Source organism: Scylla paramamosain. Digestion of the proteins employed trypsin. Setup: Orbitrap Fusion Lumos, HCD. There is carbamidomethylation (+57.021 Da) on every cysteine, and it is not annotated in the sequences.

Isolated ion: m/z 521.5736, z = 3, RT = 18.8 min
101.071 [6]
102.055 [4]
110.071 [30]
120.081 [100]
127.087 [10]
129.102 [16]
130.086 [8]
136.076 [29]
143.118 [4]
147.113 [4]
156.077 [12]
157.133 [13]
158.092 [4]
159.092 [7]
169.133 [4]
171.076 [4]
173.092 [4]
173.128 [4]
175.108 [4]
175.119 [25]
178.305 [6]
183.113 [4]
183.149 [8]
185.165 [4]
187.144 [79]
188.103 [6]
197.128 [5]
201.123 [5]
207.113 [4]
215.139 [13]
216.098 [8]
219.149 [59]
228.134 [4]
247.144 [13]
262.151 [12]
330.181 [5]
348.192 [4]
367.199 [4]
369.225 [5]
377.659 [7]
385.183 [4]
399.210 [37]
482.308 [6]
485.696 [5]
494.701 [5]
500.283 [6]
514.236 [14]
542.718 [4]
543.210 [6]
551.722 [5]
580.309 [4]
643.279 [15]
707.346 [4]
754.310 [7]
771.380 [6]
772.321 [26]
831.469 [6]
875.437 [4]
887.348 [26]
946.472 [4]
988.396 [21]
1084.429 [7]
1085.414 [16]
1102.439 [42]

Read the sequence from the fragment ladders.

The precursor ion (m/z 521.5736, charge 3+) has a neutral mass of 1561.699 Da.

y ions in order from the C-terminus, measured from water plus a proton (19.018):
y1 175.119: +156.101 = R
y2 262.151: +87.032 = S
y3 399.210: +137.059 = H
y4 514.236: +115.026 = D
y5 643.279: +129.043 = E
y6 772.321: +129.042 = E
y7 887.348: +115.027 = D
y8 988.396: +101.048 = T
y9 1102.439: +114.043 = N
Interval from the last y ion to the full peptide (MH+): 460.27 = a gap, not read here

Take a proton (1.007) as the start and read the b series from the N-terminus:
b2 247.144: +246.137 = a gap, perhaps F + V
b3 348.192: +101.048 = T

Given the precursor mass, the b ion at 348.192 and the y ion at 1102.439 break bonds that are 113.08 apart: L/I

Result: (246.137 Da)TLNTDEEDHSR, incomplete where a mass is shown. Any L could be I.

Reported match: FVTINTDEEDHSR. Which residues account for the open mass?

Gap 246.137 -> FV (246.137)
Calculated mass 1561.701 Da; observed 1561.699 Da.

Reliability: 0.99
Peaks accounted for:
  102.055 imm(E)
  110.071 imm(H)
  120.081 imm(F)
  158.092 y1-NH3
  173.128 internal-VT-CO
  175.119 y1
  183.113 internal-VT-H2O
  187.144 internal-TI-CO
  188.103 internal-NT-CO
  197.128 internal-TI-H2O
  201.123 internal-VT
  215.139 internal-TI
  216.098 internal-NT
  219.149 a2
  228.134 internal-IN
  247.144 b2
  262.151 y2
  330.181 b3-H2O
  348.192 b3
  377.659 y6-H2O²⁺
  399.210 y3
  485.696 y8-H2O²⁺
  494.701 y8²⁺
  514.236 y4
  542.718 y9-H2O²⁺
  543.210 y9-NH3²⁺
  551.722 y9²⁺
  643.279 y5
  754.310 y6-H2O
  772.321 y6
  887.348 y7
  988.396 y8
  1084.429 y9-H2O
  1085.414 y9-NH3
  1102.439 y9